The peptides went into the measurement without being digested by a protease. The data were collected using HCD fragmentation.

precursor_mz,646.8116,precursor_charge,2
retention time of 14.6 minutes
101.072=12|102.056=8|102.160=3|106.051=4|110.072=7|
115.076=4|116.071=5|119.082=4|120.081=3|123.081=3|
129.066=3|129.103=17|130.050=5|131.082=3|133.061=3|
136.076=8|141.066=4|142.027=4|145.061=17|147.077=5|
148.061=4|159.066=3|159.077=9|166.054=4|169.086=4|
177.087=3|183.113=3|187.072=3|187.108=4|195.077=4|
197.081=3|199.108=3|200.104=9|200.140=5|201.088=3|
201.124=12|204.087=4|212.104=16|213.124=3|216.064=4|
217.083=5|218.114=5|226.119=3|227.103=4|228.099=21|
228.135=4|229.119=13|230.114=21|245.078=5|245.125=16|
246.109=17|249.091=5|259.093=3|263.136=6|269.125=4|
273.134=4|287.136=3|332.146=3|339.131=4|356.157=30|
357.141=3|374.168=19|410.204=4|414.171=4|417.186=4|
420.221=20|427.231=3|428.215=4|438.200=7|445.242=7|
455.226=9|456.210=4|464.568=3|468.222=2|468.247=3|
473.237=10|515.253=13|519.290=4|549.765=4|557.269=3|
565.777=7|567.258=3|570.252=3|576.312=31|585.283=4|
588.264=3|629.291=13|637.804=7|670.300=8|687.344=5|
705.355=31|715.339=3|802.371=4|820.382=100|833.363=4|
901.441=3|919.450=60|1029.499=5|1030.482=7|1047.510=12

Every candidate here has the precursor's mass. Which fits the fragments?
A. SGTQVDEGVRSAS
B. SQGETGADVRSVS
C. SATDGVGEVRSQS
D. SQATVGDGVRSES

Answer A: SGTQVDEGVRSAS. b and y ions with a match: 16 for A, 1 for B, 5 for C and 2 for D.

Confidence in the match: almost certain, 99%
Fragment assignments:
101.072 → Imm-Q
102.056 → Imm-E
106.051 → y1
145.061 → b2
159.077 → y2-H2O
177.087 → y2
187.072 → int(EG)
200.140 → int(QV-CO)
212.104 → int(TQ-H2O)
217.083 → int(DE-CO)
218.114 → a3
228.099 → b3-H2O
228.135 → int(QV)
230.114 → int(TQ)
245.078 → int(DE)
246.109 → b3
269.125 → int(GTQ-H2O)
287.136 → int(GTQ)
356.157 → b4-H2O
357.141 → b4-NH3
374.168 → b4
420.221 → y4
445.242 → a5
455.226 → b5-H2O
456.210 → b5-NH3
473.237 → b5
515.253 → b10(2+)
519.290 → y5
549.765 → b11-H2O(2+)
565.777 → y11-H2O(2+)
570.252 → b6-H2O
576.312 → y6
585.283 → b12-H2O(2+)
588.264 → b6
637.804 → parent-H2O(2+)
687.344 → y7-H2O
705.355 → y7
802.371 → y8-H2O
820.382 → y8
901.441 → y9-H2O
919.450 → y9
1029.499 → b10
1030.482 → y10-NH3
1047.510 → y10